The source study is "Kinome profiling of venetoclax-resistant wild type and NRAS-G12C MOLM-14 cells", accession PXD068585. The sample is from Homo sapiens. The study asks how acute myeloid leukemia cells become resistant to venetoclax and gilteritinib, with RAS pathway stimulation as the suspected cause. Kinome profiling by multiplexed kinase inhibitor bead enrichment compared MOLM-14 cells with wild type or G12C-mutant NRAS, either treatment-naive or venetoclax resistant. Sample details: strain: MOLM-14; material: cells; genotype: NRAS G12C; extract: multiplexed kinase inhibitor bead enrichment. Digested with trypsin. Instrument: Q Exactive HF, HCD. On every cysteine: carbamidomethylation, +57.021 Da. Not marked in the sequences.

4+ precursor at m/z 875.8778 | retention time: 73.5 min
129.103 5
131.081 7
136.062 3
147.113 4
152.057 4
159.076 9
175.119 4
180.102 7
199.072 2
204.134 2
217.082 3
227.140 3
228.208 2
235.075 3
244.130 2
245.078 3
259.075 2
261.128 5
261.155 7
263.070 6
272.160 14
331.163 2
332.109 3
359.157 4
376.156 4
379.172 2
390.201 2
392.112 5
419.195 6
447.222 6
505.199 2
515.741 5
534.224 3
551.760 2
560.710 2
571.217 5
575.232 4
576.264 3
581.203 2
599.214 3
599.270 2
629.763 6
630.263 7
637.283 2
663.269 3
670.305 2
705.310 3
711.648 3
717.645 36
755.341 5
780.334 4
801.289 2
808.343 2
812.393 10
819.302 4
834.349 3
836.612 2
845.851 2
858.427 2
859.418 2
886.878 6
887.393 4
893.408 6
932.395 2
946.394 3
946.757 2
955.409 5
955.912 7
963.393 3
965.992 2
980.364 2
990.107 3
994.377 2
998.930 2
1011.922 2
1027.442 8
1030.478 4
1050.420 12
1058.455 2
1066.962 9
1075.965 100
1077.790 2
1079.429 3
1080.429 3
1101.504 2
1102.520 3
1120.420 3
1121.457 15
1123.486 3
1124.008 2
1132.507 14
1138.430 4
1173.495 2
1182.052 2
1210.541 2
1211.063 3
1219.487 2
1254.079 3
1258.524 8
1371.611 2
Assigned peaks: 147.113 is y1 +K; 204.134 is y2 +G; 261.155 is y3 +G; 131.081 is y3(2+); 390.201 is y4 +E; 447.222 is y5 +G; 576.264 is y6 +E; 705.310 is y7 +E; 834.349 is y8 +E; 963.393 is y9 +E; 1050.420 is y10 +S; 1121.457 is y11 +A; 1258.524 is y12 +H; 629.763 is y12(2+); 1371.611 is y13 +L; 886.878 is y17(2+); 955.409 is y18(2+) +H; 637.283 is y18(3+); 998.930 is y19(2+) +S; 1027.442 is y20(2+) +G; 1075.965 is y21(2+) +P; 717.645 is y21(3+); 1132.507 is y22(2+) +I; 755.341 is y22(3+); 1182.052 is y23(2+) +V; 1210.541 is y24(2+) +G; 1254.079 is y25(2+) +S; 946.757 is y28(3+) +SED; 159.076 is b2 +SA; 272.160 is b3 +L; 419.195 is b4 +M[Oxidation]; 534.224 is b5 +D; 663.269 is b6 +E; 994.377 is b9 +SED; 1138.430 is b11 +SG; 129.103 is y1-H2O; 244.130 is y3-NH3; 946.394 is y18-H2O(2+); 1066.962 is y21-H2O(2+); 1123.486 is y22-H2O(2+); 1124.008 is y22-NH3(2+); 599.270 is b6-CH4SO; 1120.420 is b11-H2O; 1173.495 is b12-CH4SO; 1219.487 is b12-H2O; 199.072 is int. ES-H2O; 217.082 is int. ES; 235.075 is int. M[Oxidation]D-CO; 245.078 is int. DE; 261.128 is int. LM[Oxidation]; 263.070 is int. M[Oxidation]D; 332.109 is int. DES; 359.157 is int. DSGV; 376.156 is int. LM[Oxidation]D; 379.172 is int. PGSH; 392.112 is int. M[Oxidation]DE; 505.199 is int. LM[Oxidation]DE; 630.263 is y12(2+)+i; 955.912 is y18(2+)+i
Likeliest peptide: SALM[Oxidation]DESEDSGVIPGSHSENALHASEEEEGEGGK
Chance of being right: 0.99
Molecular formula: C140H218N40O63S
Mass error: +0.5 ppm
Matched intensity: 75%
Bonds covered: 27 of 33
From protein: Serine/threonine-protein kinase D2 (PRKD2, Q9BZL6)
Protein's organism: Homo sapiens
Measured neutral mass: 3499.482 Da
Order not fixed by the main ion series: S1-A2, S7-D9, S18-A21